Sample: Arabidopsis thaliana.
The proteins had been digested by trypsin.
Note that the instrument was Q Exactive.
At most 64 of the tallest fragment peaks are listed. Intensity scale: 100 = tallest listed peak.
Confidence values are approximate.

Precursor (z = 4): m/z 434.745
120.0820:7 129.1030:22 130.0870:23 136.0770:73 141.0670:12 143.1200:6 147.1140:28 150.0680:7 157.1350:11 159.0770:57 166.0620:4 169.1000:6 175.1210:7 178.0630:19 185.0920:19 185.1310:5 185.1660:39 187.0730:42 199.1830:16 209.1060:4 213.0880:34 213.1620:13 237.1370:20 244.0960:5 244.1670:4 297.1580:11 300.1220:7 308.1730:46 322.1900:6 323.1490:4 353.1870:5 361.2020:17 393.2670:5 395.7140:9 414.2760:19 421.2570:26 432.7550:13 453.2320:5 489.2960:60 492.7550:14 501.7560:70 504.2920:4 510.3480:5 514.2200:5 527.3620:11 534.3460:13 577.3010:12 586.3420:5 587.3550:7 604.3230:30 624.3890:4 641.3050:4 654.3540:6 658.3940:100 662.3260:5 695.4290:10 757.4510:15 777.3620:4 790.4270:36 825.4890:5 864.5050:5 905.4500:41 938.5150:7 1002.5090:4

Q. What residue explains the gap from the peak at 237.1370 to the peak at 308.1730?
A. The gap comes to 71.0360. The residue that fits is alanine (A), residue mass 71.0371.

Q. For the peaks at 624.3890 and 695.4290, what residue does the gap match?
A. gap=71.0400; residue=alanine (A); residue mass=71.0371

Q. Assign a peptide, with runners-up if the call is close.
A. VHAILTYNEANHLIK [99%]

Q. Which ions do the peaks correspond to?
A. y1-H2O 129.1030, y1-NH3 130.0870, Imm-Y 136.0770, y1 147.1140, b2 237.1370, b3 308.1730, int HAI 322.1900, int ANH 323.1490, a4 393.2670, b4 421.2570, y4 510.3480, b5 534.3460, y5 624.3890, y6 695.4290, y8 938.5150

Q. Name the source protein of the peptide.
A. Calreticulin-2 (CRT2, Q38858), residues 147 to 161 (other genes whose proteins hold it: 3).

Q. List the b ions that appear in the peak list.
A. b2, b3, b4 and b5.